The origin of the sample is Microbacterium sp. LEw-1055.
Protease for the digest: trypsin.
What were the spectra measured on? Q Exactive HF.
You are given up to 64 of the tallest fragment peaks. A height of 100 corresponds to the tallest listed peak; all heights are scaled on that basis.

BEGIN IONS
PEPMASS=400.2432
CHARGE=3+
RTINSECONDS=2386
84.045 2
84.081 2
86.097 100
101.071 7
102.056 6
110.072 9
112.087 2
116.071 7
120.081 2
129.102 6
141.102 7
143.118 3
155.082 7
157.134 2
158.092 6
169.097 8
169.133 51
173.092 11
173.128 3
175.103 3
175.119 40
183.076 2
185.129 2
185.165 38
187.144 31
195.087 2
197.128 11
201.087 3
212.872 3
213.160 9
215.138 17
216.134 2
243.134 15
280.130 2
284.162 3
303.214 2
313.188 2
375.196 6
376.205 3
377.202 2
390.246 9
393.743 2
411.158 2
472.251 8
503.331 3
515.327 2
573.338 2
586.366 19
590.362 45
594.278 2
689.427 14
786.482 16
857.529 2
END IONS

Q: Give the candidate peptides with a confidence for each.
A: VLEAPVSLSKR
Reliability: confident
Close rivals: n/a

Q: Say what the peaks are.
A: 86.10 = immonium L/I, 169.13 = internal-PV-CO, 590.36 = y5+, 175.12 = y1+, 185.17 = a2+, 215.14 = internal-LE-CO, 786.48 = y7+, 243.13 = internal-LE, 689.43 = y6+, 173.09 = internal-EA-CO, 197.13 = internal-PV, 213.16 = b2+, 390.25 = y3+, 169.10 = internal-AP, 141.10 = internal-AP-CO, 102.06 = immonium E, 158.09 = y1-NH3+, 503.33 = y4+, 284.16 = internal-PVS, 201.09 = internal-EA, 183.08 = internal-EA-H2O, 84.05 = immonium E-H2O, 112.09 = immonium R-NH3, 857.53 = y8+, 393.74 = y7++, 303.21 = y2+, 573.34 = y5-NH3+, 84.08 = immonium K-NH3, 216.13 = internal-SK

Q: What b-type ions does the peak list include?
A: b2.

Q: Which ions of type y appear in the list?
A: y1, y2, y3, y4, y5, y6, y7 and y8.

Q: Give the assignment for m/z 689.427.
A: m/z 689.427 is y6+: the last 6 residues (VSLSKR), charge 1+.